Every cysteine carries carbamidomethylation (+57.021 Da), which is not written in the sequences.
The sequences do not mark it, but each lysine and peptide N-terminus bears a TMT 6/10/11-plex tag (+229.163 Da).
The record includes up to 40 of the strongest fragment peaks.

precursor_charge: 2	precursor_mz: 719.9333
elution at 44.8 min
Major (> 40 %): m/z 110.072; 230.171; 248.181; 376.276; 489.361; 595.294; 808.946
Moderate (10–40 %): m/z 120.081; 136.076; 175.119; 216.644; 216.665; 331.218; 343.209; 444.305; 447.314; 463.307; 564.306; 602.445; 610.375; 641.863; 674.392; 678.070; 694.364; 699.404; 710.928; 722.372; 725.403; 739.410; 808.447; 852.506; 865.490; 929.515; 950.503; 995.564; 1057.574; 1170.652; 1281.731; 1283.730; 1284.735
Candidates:
1. TITEFELK (confident)
PTMs: only the fixed ones | Chemical formula: C61[13C]8H113N11[15N]2O19 | Theoretical neutral mass: 1437.8485 Da | Precursor mass error: +2.5 ppm | Matched intensity: 33% | Cleavages seen: 5 of 7 | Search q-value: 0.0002 | Order taken from the database: T3-E4, F5-E6
Peak assignments: 376.276 [y1] | 489.361 [y2] | 995.564 [y6] | 331.218 [b1] | 444.305 [b2] | 674.392 [b4] | 950.503 [b6] | 710.928 [p-H2O²⁺] | 120.081 [immonium F] | 230.171 [whole tag]
Probably co-isolated: QLETIDQLHLEYAK (3+, m/z 720.41): 447.314 [y2] | 610.375 [y3] | 852.506 [y5] | 929.515 [b6] | 1057.574 [b7] | 1170.652 [b8]

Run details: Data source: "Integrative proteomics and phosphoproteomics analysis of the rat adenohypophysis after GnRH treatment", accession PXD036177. Species sampled: Rattus norvegicus. The sample: material: adenohypophysis; multiplexed conditions: negative control and GnRH (gonadorelin) treated. The proteins were cleaved with trypsin. The spectra come from Q Exactive HF, and fragmentation was by HCD.